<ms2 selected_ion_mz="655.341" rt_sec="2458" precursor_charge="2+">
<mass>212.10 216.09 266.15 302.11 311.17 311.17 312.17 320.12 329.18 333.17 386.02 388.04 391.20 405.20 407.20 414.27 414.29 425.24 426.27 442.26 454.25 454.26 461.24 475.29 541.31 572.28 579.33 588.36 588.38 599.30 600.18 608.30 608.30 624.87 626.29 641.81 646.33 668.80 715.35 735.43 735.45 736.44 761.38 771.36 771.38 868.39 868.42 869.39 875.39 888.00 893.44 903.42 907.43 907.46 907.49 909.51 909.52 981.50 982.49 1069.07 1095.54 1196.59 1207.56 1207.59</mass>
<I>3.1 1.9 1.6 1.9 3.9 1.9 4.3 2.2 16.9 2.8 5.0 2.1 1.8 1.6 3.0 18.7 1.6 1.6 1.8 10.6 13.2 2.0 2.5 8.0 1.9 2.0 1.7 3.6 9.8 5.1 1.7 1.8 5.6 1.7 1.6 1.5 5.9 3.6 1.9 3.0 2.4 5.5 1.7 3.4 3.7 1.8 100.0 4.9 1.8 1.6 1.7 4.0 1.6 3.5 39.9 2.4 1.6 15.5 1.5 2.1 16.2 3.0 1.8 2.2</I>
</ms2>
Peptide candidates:
- ITNIPYFQGEK: high
Mods: none | Intensity explained: 52% | Bonds covered: 7 of 10 | From protein: Ferredoxin--NADP reductase (NEF87_004805, A0ABY6HYA4) | Protein positions: 482-492 | Observed mass: 1308.667 Da
Assigned peaks: y4 at 461.24, y5 at 608.30, y6 at 771.36, y7 at 868.42, y8 at 981.50, y9 at 1095.54, y10 at 1196.59, b3 at 329.18, b4 at 442.26, b3-H2O at 311.17, b4-NH3 at 425.24, a4 at 414.27, prec-H2O²⁺ at 646.33

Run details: Species: Candidatus Lokiarchaeum ossiferum. Digestion: trypsin. Recorded on timsTOF HT.